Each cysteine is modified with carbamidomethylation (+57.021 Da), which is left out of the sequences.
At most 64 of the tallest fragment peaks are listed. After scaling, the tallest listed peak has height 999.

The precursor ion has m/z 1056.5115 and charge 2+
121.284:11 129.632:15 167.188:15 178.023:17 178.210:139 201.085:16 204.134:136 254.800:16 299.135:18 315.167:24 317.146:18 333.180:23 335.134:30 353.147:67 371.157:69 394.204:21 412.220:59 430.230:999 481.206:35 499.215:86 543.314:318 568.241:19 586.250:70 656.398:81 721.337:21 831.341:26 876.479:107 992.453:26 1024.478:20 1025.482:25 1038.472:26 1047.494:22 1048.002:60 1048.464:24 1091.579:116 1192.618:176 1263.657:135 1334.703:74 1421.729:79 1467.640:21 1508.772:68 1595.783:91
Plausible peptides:
- EASTQSSSAATSQGYILPEGK (prob. 99%)
Molecular formula: C88H142N24O36
Precursor mass error: +3.1 ppm
Bond coverage: 14 of 20
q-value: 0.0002
Measured neutral mass: 2111.008 Da
Order not fixed by the main ion series: E1-A2, S3-Q5, S12-Q13, G14-Y15, G20-K21
Fragment annotation:
ion	m/z
b2	201.085
y2	204.134
internal STQ-H2O	299.135
y3-H2O	315.167
internal STQ	317.146
y3	333.180
b4-H2O	371.157
y4-H2O	412.220
y4	430.230
b5-H2O	499.215
y5	543.314
b6-H2O	586.250
y6	656.398
b9-H2O	831.341
y8	876.479
precursor-H2O++	1047.494
precursor-NH3++	1048.002
y10	1091.579
y11	1192.618
y12	1263.657
y13	1334.703
y14	1421.729
y15	1508.772
y16	1595.783

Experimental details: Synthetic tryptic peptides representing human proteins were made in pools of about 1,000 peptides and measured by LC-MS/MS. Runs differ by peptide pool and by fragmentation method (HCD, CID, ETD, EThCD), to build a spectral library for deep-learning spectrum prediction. Sample details: run type: standard; material: synthetic tryptic peptide pool. The fragmentation method was HCD, and the measurements were made on Orbitrap Fusion ETD. The peptides are synthetic standards.